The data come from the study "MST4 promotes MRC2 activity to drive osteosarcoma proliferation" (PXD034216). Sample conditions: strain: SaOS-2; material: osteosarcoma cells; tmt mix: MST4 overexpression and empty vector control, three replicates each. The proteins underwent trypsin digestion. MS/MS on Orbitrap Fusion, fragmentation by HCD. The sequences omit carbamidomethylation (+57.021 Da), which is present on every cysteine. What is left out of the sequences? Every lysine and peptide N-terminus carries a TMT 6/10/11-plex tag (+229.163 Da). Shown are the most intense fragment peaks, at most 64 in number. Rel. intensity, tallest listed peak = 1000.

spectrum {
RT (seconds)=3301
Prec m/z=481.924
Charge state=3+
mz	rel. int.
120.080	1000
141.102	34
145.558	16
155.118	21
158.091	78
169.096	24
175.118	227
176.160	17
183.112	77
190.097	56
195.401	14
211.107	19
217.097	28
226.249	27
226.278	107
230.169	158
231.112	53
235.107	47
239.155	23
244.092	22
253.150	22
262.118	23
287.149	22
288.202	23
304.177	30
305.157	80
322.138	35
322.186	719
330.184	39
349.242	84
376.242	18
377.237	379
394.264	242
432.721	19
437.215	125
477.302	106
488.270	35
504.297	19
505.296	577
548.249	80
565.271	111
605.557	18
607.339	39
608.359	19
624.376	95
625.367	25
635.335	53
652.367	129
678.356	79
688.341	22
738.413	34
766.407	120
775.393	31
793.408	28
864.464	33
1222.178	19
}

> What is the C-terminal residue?
That is arginine (R).

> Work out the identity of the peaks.
y1 +R at 175.118, y2 +F at 322.186, y3 +D at 437.215, y4 +Q at 565.271, y5 +L at 678.356, b1 +F at 377.237, b2 +Q at 505.296, b3 +F at 652.367, b4 +N at 766.407, y1-NH3 at 158.091, y2-H2O at 304.177, y2-NH3 at 305.157, y4-NH3 at 548.249, b2-NH3 at 488.270, b3-NH3 at 635.335, a1 at 349.242, a2 at 477.302, a4 at 738.413, int. QD at 244.092, int. FN at 262.118, imm F at 120.080, whole tag at 230.169

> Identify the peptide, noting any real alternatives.
1. FQFNLQDFR (confidence 0.99)

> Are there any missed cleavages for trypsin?
It has none.

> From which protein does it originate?
Serine/threonine-protein kinase N2 (PKN2, Q16513), residues 650 to 658.

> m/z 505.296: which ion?
The signal at m/z 505.296 is annotated b2: the first 2 residues (FQ), charge 1+.